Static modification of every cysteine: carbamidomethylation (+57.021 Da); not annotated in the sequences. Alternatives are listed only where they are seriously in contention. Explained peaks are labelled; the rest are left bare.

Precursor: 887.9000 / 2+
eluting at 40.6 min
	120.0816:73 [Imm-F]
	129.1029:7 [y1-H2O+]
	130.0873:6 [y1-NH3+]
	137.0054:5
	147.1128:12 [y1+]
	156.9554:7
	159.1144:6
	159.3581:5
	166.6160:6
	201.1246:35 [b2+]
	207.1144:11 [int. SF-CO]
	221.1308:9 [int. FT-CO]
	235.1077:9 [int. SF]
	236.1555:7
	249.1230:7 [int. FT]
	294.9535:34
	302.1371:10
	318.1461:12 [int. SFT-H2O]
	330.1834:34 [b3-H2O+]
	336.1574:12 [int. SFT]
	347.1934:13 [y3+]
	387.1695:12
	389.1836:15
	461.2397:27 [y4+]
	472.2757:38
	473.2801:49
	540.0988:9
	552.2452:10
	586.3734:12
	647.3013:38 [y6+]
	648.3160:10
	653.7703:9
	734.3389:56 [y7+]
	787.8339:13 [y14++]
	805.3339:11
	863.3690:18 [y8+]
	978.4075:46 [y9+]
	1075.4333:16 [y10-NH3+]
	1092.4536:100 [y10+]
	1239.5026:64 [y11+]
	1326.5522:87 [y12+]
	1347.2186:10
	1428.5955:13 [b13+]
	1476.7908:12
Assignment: ISFTSFNDESGENAEK
Assignment confidence: very high, 99%
Also possible: none
Formula: C75H111N19O31; Theoretical neutral mass: 1773.7693 Da; Precursor error: +9.1 ppm; Explained intensity: 72%; From protein: E3 ubiquitin-protein ligase UBR5 (UBR5, O95071); Protein positions: 2691-2706; Observed mass: 1773.785 Da

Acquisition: The sample was taken from Homo sapiens. Which fragmentation method? HCD.